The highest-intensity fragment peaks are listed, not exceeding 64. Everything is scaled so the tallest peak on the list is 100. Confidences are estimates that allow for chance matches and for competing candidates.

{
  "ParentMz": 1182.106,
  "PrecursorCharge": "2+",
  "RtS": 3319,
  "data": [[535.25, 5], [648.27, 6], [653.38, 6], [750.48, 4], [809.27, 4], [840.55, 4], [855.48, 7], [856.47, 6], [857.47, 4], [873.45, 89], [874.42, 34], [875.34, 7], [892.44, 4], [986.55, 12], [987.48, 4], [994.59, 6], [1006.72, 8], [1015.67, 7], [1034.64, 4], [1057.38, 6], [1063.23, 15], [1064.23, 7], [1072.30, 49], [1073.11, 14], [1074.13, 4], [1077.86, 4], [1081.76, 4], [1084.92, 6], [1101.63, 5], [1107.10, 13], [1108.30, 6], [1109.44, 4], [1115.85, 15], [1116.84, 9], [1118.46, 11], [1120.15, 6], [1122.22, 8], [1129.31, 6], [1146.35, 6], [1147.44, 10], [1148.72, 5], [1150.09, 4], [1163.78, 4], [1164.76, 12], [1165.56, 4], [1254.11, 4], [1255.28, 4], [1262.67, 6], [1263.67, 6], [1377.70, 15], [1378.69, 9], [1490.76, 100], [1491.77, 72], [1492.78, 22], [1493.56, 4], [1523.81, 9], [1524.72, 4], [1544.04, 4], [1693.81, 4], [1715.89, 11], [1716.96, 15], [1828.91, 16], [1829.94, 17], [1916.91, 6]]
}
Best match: VGDALTLAVGHLDDLPGALSNLSD
Estimated probability: 99%
Modifications: none | Formula: C102H167N27O37 | Theoretical neutral mass: 2362.2016 Da | Matched intensity: 67% | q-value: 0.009 | Residues the ladder does not order: V1-L7, A8-V9, G10-H11, L12-D13, P16-A18, S20-L22
Fragment ions:
m/z 535.25: y5
m/z 648.27: y6
m/z 653.38: b7-NH3
m/z 840.55: b9
m/z 855.48: y9-H2O
m/z 873.45: y9
m/z 874.42: y9 13C
m/z 986.55: y10
m/z 987.48: y10 13C
m/z 1006.72: b21-H2O^2 or a11
m/z 1034.64: b11
m/z 1063.23: b22-H2O^2
m/z 1072.30: b22^2
m/z 1101.63: y11
m/z 1115.85: b23^2
m/z 1262.67: b13
m/z 1377.70: b14
m/z 1378.69: b14 13C
m/z 1490.76: b15
m/z 1491.77: b15 13C
m/z 1523.81: y15
m/z 1524.72: y15 13C
m/z 1693.81: y17
m/z 1715.89: b18
m/z 1828.91: b19
m/z 1829.94: b19 13C

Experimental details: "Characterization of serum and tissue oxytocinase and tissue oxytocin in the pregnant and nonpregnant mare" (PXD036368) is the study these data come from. The sample under study is from Equus caballus. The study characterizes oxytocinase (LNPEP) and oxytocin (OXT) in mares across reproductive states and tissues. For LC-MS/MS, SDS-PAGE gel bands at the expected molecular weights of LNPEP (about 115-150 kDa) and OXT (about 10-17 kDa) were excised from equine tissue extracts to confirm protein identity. The enzyme used for digestion was trypsin. Mass spectrometer used: Orbitrap Fusion. Fragment tolerance: 0.5 m/z.